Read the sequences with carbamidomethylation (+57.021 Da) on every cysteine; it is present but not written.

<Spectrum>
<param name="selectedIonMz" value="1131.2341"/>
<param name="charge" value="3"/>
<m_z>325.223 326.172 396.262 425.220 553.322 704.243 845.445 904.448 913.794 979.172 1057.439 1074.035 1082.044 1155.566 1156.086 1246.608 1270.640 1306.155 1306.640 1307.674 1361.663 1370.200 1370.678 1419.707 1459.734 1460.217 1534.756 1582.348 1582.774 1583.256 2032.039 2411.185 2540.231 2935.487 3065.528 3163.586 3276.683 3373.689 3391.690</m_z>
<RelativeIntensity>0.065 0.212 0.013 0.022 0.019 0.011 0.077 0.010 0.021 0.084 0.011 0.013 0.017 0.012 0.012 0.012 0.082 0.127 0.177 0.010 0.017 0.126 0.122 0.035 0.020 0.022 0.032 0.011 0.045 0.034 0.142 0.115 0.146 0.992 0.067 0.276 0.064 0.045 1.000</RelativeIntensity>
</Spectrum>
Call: DLPMPVKAETYDINDQLYYRYELVSLSR, highly likely
Mods: none
Calculated mass: 3390.6806 Da
Share of listed intensity explained: 82%
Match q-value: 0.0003
Precursor neutral mass: 3390.680 Da
Order not shown by the fragments: I13-D15, Q16-R28
Marked peaks:
m/z 325.22: int PVK
m/z 326.17: b3
m/z 396.26: int PVKA
m/z 425.22: int PMPV
m/z 845.45: y13(2+)
m/z 1074.04: y17(2+)
m/z 1155.57: y18(2+)
m/z 1270.64: y20(2+)
m/z 1306.16: y21(2+)
m/z 1361.66: y22-17(2+)
m/z 1370.20: y22(2+)
m/z 1419.71: y23(2+)
m/z 1459.73: y24-17(2+)
m/z 2032.04: y16
m/z 2411.19: y19
m/z 2540.23: y20
m/z 2935.49: y24
m/z 3163.59: y26
m/z 3276.68: y27
m/z 3391.69: parent

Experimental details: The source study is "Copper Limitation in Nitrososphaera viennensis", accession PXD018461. Derived from Nitrososphaera viennensis EN76. Experimental condition: strain: EN76; material: cells; treatment: copper limitation (TETA chelator); time: 13 days; extract: TRIzol protein extract. The digest was prepared with trypsin. Measured on Q Exactive Plus. Processing: isotope clusters collapsed and converted to charge 1; other peaks left as measured.